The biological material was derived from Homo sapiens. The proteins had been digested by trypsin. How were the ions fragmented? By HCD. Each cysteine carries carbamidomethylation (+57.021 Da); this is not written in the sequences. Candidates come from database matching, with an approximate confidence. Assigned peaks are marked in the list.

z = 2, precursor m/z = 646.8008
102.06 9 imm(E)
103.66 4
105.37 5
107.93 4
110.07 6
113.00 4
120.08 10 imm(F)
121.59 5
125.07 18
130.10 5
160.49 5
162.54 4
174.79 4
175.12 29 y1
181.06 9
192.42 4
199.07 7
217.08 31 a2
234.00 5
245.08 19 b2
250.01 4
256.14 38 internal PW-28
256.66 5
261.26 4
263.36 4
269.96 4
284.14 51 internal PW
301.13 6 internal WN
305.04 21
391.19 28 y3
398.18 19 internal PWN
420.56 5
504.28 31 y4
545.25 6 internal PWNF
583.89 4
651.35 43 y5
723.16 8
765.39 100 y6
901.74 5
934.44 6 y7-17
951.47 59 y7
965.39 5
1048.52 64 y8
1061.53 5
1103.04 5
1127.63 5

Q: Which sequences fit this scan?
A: DEPWNFISER [secure, 99%]

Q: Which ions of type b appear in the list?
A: b2.

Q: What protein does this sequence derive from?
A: Zinc finger protein 354B (ZNF354B, Q96LW1), residues 114 to 123.

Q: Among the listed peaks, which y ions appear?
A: y1, y3, y4, y5, y6, y7 and y8.

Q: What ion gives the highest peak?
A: The peak at m/z 765.39 is assigned to y6, which represents the last 6 residues (NFISER), charge 1+.